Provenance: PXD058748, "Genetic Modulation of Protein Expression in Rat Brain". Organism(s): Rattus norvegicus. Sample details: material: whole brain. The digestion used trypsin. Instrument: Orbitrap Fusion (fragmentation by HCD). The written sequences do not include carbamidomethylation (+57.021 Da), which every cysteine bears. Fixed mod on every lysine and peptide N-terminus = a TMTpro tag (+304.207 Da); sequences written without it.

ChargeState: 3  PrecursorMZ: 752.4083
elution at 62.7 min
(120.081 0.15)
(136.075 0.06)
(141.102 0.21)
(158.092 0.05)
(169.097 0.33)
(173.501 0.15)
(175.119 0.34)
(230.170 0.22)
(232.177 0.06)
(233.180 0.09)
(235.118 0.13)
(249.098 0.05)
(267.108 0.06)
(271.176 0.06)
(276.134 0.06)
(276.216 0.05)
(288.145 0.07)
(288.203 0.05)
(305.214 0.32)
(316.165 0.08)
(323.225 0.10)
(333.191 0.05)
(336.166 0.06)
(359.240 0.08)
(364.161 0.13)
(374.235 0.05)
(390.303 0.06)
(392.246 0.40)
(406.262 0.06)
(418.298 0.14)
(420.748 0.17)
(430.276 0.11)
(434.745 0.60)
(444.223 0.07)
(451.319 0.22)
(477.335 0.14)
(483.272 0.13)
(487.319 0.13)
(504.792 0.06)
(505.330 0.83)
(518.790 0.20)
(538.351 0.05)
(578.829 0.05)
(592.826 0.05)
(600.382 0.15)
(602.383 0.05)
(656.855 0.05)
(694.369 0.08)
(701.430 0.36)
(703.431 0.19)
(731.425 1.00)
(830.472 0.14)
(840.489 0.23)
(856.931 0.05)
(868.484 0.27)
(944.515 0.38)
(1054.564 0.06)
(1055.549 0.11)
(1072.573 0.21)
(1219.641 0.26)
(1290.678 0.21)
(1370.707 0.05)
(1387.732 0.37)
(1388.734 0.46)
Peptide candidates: {"SLPEHPAFQNETGIAALR": "very strong, 99%"}
Monoisotopic mass: 2254.2031 Da; Error: +0.0 ppm; Bond coverage: 17 of 17; Protein: TBC1 domain family, member 8 (Tbc1d8, F1LWZ7); Protein positions: 572-589; Species: Rattus norvegicus; Observed mass: 2254.203 Da; Residues the ladder does not order: none
Explained peaks:
- 120.081: imm. F
- 141.102: internal PA-CO
- 158.092: y1-NH3
- 169.097: internal PA
- 175.119: y1
- 235.118: internal HP
- 249.098: internal EH-H2O
- 267.108: internal EH
- 271.176: y2-NH3
- 276.134: internal FQ
- 288.203: y2
- 305.214: whole tag
- 316.165: internal PAF
- 359.240: y3
- 364.161: internal PEH
- 392.246: b1
- 430.276: y4
- 434.745: b5++
- 444.223: internal PAFQ
- 477.335: a2
- 483.272: b6++
- 487.319: b2-H2O
- 505.330: b2
- 518.790: b7++
- 600.382: y6
- 602.383: b3
- 694.369: y13++
- 701.430: y7
- 703.431: a4
- 731.425: b4
- 830.472: y8
- 840.489: a5
- 856.931: b13++
- 868.484: b5
- 944.515: y9
- 1054.564: y10-H2O
- 1055.549: y10-NH3
- 1072.573: y10
- 1219.641: y11
- 1290.678: y12
- 1370.707: y13-NH3
- 1387.732: y13
- 1388.734: y13 isotope